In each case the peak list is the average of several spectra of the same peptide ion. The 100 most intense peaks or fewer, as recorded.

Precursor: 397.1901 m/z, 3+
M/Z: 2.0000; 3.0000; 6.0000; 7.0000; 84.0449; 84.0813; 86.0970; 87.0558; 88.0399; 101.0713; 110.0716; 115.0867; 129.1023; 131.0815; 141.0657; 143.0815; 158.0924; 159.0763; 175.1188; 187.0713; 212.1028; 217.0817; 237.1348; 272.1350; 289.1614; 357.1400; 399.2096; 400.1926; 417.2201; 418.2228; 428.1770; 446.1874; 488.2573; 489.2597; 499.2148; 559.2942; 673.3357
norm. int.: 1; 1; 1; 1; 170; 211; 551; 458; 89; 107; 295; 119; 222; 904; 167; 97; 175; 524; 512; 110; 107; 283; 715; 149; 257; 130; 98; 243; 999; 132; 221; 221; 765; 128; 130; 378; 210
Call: SATDAANAAQNR
ID confidence: confident
Modifications: none
Molecular formula: C45H76N18O20
Share of listed intensity explained: 79%
Backbone bonds with an ion: 8 of 11
Source protein: Outer membrane protein assembly factor BamC (bamC, P0A903)
Fragment annotation: 417.2201 = y3 | 131.0815 = a2 | 488.2573 = y4 | 159.0763 = b2 | 175.1188 = y1 | 87.0558 = immonium N | 559.2942 = y5 | 217.0817 = int(TD) | 289.1614 = y2 | 400.1926 = y3-NH3 | 428.1770 = b5-H2O | 446.1874 = b5 | 673.3357 = y6 | 158.0924 = y1-NH3 | 84.0449 = immonium Q-NH3 | 141.0657 = b2-H2O | 272.1350 = y2-NH3 | 418.2228 = y3 isotope | 499.2148 = b6-H2O | 357.1400 = b4-H2O | 489.2597 = y4 isotope | 115.0867 = int(AA-CO) | 187.0713 = int(DA) | 101.0713 = immonium Q | 399.2096 = y3-H2O | 143.0815 = int(AA) | 88.0399 = immonium D

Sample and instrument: Sample source (organism): Escherichia coli. Fragmentation used: HCD.